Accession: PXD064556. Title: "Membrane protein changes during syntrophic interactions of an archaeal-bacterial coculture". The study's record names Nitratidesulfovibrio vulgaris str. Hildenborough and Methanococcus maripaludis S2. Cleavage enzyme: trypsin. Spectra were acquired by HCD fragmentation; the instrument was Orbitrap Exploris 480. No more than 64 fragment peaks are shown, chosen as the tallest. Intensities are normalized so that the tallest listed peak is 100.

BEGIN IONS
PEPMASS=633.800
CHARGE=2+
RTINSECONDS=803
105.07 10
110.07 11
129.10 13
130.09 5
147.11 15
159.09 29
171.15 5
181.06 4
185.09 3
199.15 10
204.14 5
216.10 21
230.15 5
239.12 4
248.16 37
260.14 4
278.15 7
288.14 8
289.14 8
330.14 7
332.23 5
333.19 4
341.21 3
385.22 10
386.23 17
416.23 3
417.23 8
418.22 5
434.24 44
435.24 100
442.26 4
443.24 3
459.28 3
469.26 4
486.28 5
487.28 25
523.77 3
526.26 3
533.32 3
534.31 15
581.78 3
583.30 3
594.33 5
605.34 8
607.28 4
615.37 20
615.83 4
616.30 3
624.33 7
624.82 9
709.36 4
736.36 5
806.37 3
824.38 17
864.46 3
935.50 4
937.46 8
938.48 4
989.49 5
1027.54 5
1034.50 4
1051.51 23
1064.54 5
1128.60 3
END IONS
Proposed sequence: SQNLDDFDKGK (0.90)
Elemental formula: C53H83N15O21; Explained intensity: 21%; Cleavages seen: 8 of 10; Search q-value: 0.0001; Observed mass: 1265.585 Da
Interpreted peaks: y(1)-H2O (129.10), y(1)-NH3 (130.09), y(1) (147.11), y(2) (204.14), b(2) (216.10), b(3) (330.14), y(3) (332.23), y(9)^2 (526.26), y(5) (594.33), y(6) (709.36), y(7)-H2O (806.37), y(7) (824.38), y(8) (937.46), y(9) (1051.51)